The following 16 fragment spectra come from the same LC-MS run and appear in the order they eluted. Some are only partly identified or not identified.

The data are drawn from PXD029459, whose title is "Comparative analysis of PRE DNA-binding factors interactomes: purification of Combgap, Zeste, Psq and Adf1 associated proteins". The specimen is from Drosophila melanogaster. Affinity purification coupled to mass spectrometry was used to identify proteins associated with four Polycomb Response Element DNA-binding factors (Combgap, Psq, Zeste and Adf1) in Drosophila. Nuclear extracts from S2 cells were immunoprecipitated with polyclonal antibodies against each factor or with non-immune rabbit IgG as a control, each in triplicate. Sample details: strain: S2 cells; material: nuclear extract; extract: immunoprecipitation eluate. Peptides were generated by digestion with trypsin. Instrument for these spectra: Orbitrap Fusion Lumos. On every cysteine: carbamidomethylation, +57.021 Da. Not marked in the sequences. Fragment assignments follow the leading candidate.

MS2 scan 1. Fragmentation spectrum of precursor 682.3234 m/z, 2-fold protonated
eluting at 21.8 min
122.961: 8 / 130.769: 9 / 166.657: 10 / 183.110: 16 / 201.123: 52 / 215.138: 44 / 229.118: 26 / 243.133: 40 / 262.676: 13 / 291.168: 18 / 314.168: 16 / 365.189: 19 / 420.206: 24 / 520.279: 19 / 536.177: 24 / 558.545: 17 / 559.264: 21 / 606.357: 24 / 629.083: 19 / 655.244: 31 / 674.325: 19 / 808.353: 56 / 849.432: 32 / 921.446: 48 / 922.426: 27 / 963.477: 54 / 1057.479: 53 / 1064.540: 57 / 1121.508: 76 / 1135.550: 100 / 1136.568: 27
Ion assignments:
- 215.138: a2
- 243.133: b2
- 314.168: b3
- 808.353: y6
- 921.446: y7
- 1121.508: y9
What it could be:
1. LEAELQQM[Oxidation]EEK (highly likely, 90%)
PTMs: oxidation on M8 | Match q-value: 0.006 | Neutral mass: 1362.632 Da

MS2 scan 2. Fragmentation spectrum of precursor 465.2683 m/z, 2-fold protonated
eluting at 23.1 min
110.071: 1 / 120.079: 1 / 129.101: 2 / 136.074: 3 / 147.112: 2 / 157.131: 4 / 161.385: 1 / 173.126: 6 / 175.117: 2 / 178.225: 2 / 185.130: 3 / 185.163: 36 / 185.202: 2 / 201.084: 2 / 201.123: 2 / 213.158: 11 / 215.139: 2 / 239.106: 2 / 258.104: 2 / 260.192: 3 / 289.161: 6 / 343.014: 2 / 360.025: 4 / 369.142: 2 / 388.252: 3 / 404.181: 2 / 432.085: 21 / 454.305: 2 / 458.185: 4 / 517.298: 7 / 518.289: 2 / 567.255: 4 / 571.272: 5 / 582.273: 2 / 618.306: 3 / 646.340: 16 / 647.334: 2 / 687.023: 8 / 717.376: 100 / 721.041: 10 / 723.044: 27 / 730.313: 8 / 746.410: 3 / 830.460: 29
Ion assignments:
- 129.101: y1-H2O
- 147.112: y1
- 185.163: a2
- 201.084: int(AE)
- 213.158: b2
- 260.192: y2
- 388.252: y3
- 458.185: int(AEEQ)
- 517.298: y4
- 646.340: y5
- 717.376: y6
- 830.460: y7
What it could be:
1. VLAEEQLK (almost certain, 99%)
PTMs: none | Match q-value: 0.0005 | Neutral mass: 928.522 Da

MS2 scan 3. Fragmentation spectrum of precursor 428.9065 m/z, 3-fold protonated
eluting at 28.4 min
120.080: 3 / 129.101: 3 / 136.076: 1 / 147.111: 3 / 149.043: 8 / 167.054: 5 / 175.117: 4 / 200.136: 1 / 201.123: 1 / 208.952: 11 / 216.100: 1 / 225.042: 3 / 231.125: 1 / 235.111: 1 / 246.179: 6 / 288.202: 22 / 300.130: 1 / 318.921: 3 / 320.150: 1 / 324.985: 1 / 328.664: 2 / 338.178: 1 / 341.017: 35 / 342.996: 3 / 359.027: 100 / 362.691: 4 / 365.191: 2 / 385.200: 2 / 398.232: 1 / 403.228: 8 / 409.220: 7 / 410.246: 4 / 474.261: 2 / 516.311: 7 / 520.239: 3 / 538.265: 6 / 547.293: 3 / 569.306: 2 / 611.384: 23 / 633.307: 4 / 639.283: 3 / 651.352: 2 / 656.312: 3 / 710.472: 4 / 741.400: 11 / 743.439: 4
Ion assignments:
- 120.080: imm(F)
- 175.117: y1
- 288.202: y2
- 320.150: b5-NH3++
- 328.664: b5++
- 385.200: b6++
- 403.228: y3
- 516.311: y4
- 611.384: y5-H2O
- 639.283: b5-NH3
- 656.312: b5
- 743.439: y6
What it could be:
1. FKHENIIDIR (almost certain, 99%)
PTMs: none | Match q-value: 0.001 | Neutral mass: 1283.698 Da

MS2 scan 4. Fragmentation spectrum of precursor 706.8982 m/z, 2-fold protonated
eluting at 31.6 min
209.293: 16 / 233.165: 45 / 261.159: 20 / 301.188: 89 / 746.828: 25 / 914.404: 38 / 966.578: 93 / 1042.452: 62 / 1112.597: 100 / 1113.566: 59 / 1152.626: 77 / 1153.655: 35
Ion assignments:
- 233.165: a2
- 261.159: b2
- 301.188: y3
- 966.578: y9
- 1112.597: b10
- 1152.626: y11
What it could be:
1. LFGEPTRPITPGK (highly likely, 90%)
PTMs: none | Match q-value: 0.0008 | Neutral mass: 1411.782 Da

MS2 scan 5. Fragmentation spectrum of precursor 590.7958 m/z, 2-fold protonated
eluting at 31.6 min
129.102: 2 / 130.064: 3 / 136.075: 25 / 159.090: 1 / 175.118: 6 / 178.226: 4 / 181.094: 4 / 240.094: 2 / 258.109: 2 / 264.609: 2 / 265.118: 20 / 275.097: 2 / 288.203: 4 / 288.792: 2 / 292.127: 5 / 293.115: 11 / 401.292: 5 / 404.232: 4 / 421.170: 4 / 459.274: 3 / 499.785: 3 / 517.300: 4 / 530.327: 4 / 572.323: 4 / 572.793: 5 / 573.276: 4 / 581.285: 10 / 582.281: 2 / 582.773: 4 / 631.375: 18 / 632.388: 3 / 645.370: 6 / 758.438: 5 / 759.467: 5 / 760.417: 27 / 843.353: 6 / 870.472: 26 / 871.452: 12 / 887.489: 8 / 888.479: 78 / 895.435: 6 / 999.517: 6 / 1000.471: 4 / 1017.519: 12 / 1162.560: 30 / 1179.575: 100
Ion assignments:
- 136.075: imm(Y)
- 175.118: y1
- 258.109: int(EQ)
- 265.118: a2
- 288.203: y2
- 293.115: b2
- 421.170: b3
- 530.327: y4
- 582.281: precursor-NH3++
- 631.375: y5
- 760.417: y6
- 870.472: y7-H2O
- 871.452: y7-NH3
- 888.479: y7
- 999.517: y8-H2O
- 1017.519: y8
What it could be:
1. YEQETELLR (almost certain, 99%)
PTMs: none | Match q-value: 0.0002 | Neutral mass: 1179.577 Da

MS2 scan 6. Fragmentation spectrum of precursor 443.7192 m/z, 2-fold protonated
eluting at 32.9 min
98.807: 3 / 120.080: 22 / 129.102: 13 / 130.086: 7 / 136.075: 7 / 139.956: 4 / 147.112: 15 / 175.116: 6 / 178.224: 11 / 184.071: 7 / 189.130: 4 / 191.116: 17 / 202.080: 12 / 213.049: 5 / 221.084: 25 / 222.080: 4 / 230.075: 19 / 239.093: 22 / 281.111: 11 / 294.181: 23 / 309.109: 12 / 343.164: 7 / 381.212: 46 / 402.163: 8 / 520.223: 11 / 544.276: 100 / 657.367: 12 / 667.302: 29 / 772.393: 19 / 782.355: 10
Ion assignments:
- 120.080: imm(F)
- 129.102: y1-H2O
- 130.086: y1-NH3
- 136.075: imm(Y)
- 147.112: y1
- 202.080: a2
- 213.049: b2-NH3
- 230.075: b2
- 294.181: y2
- 343.164: b3
- 381.212: y3
- 544.276: y4
- 657.367: y5
- 772.393: y6
What it could be:
1. NDIYSFK (almost certain, 99%)
PTMs: none | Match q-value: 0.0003 | Neutral mass: 885.424 Da

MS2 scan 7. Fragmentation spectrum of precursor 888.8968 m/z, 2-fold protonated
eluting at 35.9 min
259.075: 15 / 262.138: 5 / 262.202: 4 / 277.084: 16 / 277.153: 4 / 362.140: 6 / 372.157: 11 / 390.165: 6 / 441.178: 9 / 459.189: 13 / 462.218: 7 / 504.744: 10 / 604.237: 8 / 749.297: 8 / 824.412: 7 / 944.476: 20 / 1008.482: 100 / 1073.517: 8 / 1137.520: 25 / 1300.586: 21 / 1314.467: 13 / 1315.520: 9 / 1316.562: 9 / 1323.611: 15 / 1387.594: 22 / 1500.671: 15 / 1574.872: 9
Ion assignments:
- 259.075: b2-H2O
- 277.084: b2
- 372.157: b3-H2O
- 390.165: b3
- 459.189: b4-H2O
- 504.744: y9++
- 944.476: y9-CH4SO
- 1008.482: y9
- 1073.517: y10-CH4SO
- 1137.520: y10
- 1300.586: y11
- 1323.611: y12-CH4SO
What it could be:
1. EM[Oxidation]LSYEPSCSM[Oxidation]AVLK (highly likely, 90%)
PTMs: oxidation on M2 and oxidation on M11 | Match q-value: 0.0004 | Neutral mass: 1775.779 Da

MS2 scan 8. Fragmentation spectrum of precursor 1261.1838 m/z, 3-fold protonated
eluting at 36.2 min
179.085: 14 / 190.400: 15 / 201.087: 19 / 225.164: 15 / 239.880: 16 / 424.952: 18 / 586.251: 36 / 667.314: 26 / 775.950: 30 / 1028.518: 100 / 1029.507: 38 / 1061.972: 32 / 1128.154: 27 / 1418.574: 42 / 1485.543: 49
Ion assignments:
- 201.087: b2
- 586.251: b6
- 1028.518: y8
- 1061.972: y18++
What it could be:
1. AEAENAQVAGDDDEEDGADQEGM[Oxidation]QFDPEKEFNHK (about even, 60%)
Neutral mass: 3780.530 Da

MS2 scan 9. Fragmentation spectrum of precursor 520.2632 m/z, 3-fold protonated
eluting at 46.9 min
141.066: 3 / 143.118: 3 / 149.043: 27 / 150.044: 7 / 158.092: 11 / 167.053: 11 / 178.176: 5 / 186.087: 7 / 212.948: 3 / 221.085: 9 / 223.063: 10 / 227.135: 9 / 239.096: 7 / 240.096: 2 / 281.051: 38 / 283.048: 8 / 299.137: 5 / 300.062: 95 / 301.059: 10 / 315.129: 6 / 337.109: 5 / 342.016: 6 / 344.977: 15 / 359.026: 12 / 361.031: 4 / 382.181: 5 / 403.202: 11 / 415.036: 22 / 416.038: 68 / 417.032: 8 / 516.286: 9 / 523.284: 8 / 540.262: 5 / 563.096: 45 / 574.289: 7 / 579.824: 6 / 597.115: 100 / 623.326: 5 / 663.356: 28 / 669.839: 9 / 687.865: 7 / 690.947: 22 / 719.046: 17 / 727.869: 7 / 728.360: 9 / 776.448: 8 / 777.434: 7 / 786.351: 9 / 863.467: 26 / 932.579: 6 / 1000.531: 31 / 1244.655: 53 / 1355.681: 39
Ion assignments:
- 158.092: a2
- 186.087: b2
- 315.129: b3
- 403.202: y3
- 516.286: y4
- 663.356: y5
- 776.448: y6
- 863.467: y7
- 1000.531: y8
- 1244.655: y10
- 1355.681: y11-H2O
What it could be:
1. NAEPFHSIFINNR (almost certain, 99%)
PTMs: none | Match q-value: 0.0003 | Neutral mass: 1557.768 Da

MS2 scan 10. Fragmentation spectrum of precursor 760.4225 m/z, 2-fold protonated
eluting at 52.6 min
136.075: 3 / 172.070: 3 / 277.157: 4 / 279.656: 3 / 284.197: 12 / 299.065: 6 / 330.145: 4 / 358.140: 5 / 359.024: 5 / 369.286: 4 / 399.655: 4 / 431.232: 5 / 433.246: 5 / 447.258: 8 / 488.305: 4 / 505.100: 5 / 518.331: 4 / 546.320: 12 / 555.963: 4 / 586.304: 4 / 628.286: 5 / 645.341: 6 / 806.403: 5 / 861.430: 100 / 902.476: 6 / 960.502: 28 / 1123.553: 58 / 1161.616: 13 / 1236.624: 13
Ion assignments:
- 136.075: imm(Y)
- 277.157: int(IY)
- 284.197: b3
- 447.258: int(GIIY)
- 861.430: y8
- 960.502: y9
- 1123.553: y10
- 1236.624: y11
What it could be:
1. IGIIYVPTVQSDSK (highly likely, 90%)
PTMs: none | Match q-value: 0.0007 | Neutral mass: 1518.830 Da

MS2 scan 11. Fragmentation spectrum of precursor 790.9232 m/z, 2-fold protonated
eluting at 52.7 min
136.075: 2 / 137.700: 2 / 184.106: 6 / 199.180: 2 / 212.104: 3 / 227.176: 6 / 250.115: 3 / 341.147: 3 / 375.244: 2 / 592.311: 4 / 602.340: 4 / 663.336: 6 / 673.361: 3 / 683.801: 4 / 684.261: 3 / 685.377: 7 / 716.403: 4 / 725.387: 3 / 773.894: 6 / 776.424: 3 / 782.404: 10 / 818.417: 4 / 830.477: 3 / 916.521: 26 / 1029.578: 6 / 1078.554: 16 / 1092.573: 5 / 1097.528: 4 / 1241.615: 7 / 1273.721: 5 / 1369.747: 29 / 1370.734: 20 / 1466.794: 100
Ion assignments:
- 184.106: a2
- 212.104: b2
- 341.147: int(PDQ)
- 685.377: y12++
- 716.403: y6
- 725.387: y13-NH3++
- 782.404: precursor-NH3++
- 916.521: y8
- 1369.747: y12
- 1466.794: y13
What it could be:
1. NPPDQLSLNNLSIR (highly likely, 90%)
PTMs: none | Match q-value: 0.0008 | Neutral mass: 1579.832 Da

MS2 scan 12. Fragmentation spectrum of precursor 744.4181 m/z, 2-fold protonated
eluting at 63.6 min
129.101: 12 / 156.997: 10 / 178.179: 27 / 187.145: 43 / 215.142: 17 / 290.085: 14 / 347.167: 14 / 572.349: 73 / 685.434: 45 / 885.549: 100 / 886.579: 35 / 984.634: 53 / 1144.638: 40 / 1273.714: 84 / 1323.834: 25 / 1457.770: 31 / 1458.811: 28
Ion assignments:
- 187.145: a2
- 215.142: b2
- 572.349: y6
- 685.434: y7
- 885.549: y9
- 984.634: y10
- 1144.638: y11
- 1273.714: y12
What it could be:
1. TIECVSLIGLAVGR (highly likely, 90%)
PTMs: only the fixed ones | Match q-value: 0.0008 | Neutral mass: 1486.822 Da

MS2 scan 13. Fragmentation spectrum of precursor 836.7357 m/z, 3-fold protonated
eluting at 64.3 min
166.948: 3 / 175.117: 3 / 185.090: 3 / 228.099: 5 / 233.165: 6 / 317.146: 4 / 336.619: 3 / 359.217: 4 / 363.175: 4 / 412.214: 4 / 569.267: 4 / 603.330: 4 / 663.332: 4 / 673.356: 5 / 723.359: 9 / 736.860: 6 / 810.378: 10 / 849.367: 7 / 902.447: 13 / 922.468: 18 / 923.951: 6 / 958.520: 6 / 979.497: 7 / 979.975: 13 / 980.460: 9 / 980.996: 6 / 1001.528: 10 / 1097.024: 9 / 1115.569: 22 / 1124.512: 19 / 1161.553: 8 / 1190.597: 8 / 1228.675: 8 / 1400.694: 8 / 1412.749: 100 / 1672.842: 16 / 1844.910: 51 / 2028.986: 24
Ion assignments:
- 175.117: y1
- 228.099: b3-H2O
- 317.146: b4
- 723.359: y7
- 810.378: y8
- 922.468: y17++
- 979.497: y18++
- 1400.694: y13
- 2028.986: y19
What it could be:
1. STGAYANPFQAYLSNLSPEHGAGR (highly likely, 90%)
PTMs: none | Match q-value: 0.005 | Neutral mass: 2507.185 Da

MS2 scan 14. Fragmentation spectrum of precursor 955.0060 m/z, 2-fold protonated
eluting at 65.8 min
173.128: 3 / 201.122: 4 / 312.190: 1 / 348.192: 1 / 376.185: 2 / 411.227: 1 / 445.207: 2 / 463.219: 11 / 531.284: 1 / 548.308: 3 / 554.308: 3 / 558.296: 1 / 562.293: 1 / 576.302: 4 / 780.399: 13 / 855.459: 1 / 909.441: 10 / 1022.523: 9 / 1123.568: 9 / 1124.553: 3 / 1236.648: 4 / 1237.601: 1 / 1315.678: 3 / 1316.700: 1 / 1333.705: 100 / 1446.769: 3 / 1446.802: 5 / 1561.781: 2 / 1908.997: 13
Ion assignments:
- 173.128: a2
- 201.122: b2
- 312.190: int(PLT)
- 348.192: b3
- 376.185: int(LFD)
- 445.207: b4-H2O
- 463.219: b4
- 548.308: a5
- 554.308: y4
- 558.296: b5-H2O
- 562.293: y9++
- 576.302: b5
- 780.399: y6
- 909.441: y7
- 1022.523: y8
- 1123.568: y9
- 1236.648: y10
- 1315.678: y11-H2O
- 1316.700: y11-NH3
- 1333.705: y11
- 1446.802: y12
- 1908.997: precursor
What it could be:
1. SLFDLPLTIEPEHELR (almost certain, 99%)
PTMs: none | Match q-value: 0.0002 | Neutral mass: 1907.997 Da

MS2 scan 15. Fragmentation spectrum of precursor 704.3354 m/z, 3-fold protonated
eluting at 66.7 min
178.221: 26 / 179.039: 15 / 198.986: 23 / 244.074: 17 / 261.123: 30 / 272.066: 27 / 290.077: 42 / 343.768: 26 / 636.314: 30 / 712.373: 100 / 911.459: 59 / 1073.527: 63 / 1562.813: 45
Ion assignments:
- 261.123: int(PY)
- 272.066: b2-H2O
- 290.077: b2
- 712.373: y7
- 911.459: y16++
- 1073.527: y10
What it could be:
1. ECPYFVELFDVGGSLNHK (about even, 60%)
Neutral mass: 2109.984 Da

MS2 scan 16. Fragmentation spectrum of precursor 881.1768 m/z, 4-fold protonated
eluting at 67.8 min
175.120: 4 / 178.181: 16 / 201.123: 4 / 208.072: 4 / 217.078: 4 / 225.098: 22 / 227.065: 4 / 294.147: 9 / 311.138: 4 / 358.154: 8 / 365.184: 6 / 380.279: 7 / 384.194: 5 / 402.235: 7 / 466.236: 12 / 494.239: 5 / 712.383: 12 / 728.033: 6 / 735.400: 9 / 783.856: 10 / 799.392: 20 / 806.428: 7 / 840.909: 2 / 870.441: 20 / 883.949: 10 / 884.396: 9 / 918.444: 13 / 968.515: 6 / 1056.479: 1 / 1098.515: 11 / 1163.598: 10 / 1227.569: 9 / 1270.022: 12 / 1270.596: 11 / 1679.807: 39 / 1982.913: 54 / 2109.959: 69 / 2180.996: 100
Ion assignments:
- 201.123: int(LS)
- 225.098: b2
- 294.147: y2
- 365.184: y3
- 402.235: y4-CH4SO
- 466.236: y4
- 494.239: b5
- 712.383: y6
- 735.400: y7-CH4SO
- 783.856: b14++
- 799.392: y7
- 870.441: y8
- 918.444: b17-H2O++
- 1163.598: y11-CH4SO
- 1227.569: y11
- 1679.807: b15
- 1982.913: b18
What it could be:
1. SHPTADLSTENLHYLSSEQALEDLASFVTAM[Oxidation]K (highly likely, 90%)
PTMs: oxidation on M31 | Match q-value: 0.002 | Neutral mass: 3520.678 Da